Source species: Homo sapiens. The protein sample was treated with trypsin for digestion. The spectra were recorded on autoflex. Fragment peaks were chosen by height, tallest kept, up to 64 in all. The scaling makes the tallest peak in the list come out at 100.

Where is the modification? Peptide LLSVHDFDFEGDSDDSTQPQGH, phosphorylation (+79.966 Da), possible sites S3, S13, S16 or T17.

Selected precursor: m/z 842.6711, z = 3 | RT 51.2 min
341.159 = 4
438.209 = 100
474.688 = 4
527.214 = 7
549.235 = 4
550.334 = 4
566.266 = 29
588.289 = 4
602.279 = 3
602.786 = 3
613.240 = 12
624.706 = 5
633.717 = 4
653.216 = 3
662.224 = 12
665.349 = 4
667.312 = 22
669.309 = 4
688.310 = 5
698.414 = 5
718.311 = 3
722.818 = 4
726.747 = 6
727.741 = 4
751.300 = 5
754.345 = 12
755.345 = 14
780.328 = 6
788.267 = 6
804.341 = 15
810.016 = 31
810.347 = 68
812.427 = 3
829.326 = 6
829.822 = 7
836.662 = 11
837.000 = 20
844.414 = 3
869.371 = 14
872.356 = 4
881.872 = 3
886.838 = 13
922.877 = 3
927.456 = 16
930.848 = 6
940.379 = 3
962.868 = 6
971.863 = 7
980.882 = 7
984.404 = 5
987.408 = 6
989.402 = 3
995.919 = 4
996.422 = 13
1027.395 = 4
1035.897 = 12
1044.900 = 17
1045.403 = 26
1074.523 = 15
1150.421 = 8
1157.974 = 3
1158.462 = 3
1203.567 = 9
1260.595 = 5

The modification must be on S13, not on S16, to fit y7 at 754.345, y8 at 869.371 and b15^2 at 886.838. There is a fit between y6 at 667.312, y8 at 869.371 and b15^2 at 886.838 and S13, and none between y6 at 667.312, y8 at 869.371 and b15^2 at 886.838 and T17. The assignment to S13 agrees with y12^2 at 662.224, b8 at 927.456 and b9 at 1074.523, while the assignment to S3 does not. Site = S13; peptide = LLSVHDFDFEGDS[Phospho]DDSTQPQGH.

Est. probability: 99%
Ions assigned: 438.209 = y4, 810.347 = precursor-98^3 iso1, 810.016 = precursor-98^3, 566.266 = y5, 1045.403 = b18^2 iso1, 667.312 = y6, 837.000 = precursor-17^3, 1044.900 = b18^2, 927.456 = b8, 1074.523 = b9, 869.371 = y8, 886.838 = b15^2, 613.240 = y12-98^2, 1035.897 = b18-18^2, 662.224 = y12^2, 754.345 = y7, 836.662 = precursor-18^3, 1203.567 = b10, 1150.421 = y20^2, 829.822 = b14^2 iso1, 980.882 = b17^2, 971.863 = b17-18^2, 527.214 = y10-98^2, 726.747 = y13^2, 780.328 = b14-98^2, 829.326 = b14^2, 688.310 = b12^2, 1260.595 = b11, 624.706 = y11-18^2, 984.404 = y9, 751.300 = y14-98^2, 722.818 = b13-98^2, 633.717 = y11^2, 995.919 = b18-98^2, 341.159 = y3, 549.235 = y5-17, 550.334 = b5, 653.216 = y12-18^2, 812.427 = b7, 602.786 = b10^2 iso1, 602.279 = b10^2, 1157.974 = y21-98^2